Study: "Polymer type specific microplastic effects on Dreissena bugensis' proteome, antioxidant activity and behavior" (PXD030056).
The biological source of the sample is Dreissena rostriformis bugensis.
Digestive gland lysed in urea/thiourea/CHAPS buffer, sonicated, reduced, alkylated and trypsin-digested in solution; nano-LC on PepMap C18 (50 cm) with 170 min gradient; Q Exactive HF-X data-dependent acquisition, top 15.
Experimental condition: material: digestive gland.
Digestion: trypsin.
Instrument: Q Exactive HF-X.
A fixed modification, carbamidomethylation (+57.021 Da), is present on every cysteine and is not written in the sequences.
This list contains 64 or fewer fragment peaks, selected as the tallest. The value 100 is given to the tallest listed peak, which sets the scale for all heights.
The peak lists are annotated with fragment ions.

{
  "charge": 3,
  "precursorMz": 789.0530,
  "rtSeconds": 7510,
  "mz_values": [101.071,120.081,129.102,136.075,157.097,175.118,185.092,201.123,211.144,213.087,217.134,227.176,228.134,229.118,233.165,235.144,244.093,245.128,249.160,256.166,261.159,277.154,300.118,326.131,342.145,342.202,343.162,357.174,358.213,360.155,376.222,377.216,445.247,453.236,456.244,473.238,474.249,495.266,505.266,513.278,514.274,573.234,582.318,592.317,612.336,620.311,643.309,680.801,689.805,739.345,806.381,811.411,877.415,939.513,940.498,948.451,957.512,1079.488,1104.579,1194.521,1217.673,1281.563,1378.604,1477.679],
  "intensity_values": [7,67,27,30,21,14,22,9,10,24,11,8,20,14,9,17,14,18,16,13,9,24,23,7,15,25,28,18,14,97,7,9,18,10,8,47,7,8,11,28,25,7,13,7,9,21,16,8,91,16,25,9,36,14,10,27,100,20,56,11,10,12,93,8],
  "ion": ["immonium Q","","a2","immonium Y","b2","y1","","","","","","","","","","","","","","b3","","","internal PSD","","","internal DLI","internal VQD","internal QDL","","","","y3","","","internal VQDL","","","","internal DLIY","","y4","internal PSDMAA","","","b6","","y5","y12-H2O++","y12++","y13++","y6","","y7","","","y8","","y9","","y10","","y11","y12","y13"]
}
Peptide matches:
- GVVQDLIYVPSDMAAYEHTTR, very strong, 99%
Error: -2.0 ppm | Matched intensity: 45% | Cleavages seen: 15 of 20 | Observed mass: 2364.137 Da
Apparently also in the isolation window: DPFLFPSFIHTQK (2+, m/z 788.91): b2 213.087, b3 360.155, y3 376.222, b4 473.238, y4 513.278, b5 620.311, y8 957.512, y9 1104.579, y10 1217.673